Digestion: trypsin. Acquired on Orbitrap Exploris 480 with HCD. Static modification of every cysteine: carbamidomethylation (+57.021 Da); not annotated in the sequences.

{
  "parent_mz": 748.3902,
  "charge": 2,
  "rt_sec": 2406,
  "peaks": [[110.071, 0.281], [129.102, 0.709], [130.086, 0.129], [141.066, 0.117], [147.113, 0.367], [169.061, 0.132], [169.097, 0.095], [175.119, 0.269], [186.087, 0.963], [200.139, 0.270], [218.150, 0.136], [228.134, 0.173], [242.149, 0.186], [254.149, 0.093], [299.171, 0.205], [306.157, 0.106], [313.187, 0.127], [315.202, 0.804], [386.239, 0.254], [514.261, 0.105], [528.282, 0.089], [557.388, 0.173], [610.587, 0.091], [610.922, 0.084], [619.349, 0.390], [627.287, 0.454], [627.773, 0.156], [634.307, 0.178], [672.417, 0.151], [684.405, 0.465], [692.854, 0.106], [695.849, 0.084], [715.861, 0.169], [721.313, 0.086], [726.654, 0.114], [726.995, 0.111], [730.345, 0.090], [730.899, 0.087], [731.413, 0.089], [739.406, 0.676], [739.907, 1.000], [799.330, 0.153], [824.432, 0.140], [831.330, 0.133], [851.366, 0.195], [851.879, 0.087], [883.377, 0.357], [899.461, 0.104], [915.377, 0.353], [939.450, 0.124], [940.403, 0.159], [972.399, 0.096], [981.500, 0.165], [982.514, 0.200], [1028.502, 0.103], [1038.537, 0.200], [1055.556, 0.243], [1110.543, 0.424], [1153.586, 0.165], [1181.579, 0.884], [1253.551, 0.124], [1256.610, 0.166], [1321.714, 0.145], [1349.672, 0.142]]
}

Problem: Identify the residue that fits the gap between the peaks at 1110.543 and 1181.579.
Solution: The spacing comes out at 71.036. That corresponds to alanine (A), residue mass 71.037.

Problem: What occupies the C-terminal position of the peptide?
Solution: K = lysine.

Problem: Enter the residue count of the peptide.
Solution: Length: 14 residues.

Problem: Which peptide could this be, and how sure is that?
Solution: EEVRPAVAEEAPAK (prob. 99%)

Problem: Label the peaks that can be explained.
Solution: y1 147.113, y2 218.150, y3 315.202, y4 386.239, y10 982.514, y12++ 619.349, b4 514.261, b9 981.500, b10 1110.543, b11 1181.579, b13 1349.672, y1-H2O 129.102, y1-NH3 130.086, y2-H2O 200.139, a11 1153.586
Looks chimeric with: LQAKPNGDDRLLR, charge 2, m/z 748.42; its peaks: y1 175.119, b2 242.149, b3 313.187, y4 557.388, y5 672.417, b9 939.450, y9 1055.556, b12 1321.714